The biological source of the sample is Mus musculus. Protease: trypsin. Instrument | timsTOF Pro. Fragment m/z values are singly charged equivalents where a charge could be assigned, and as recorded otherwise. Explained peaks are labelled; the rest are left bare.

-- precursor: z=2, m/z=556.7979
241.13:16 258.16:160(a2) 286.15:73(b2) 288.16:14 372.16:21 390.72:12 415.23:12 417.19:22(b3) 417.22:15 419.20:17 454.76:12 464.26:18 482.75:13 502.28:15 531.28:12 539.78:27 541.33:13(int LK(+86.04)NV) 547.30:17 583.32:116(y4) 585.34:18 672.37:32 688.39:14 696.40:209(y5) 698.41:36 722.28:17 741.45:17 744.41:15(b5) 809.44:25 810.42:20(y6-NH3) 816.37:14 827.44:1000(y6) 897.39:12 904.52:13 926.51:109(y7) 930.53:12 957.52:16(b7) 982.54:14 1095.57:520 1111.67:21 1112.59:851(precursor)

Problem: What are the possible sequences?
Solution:
1. WVMLK(+86.04)NVH (confidence 0.90)

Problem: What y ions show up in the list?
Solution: y4, y5, y6 and y7.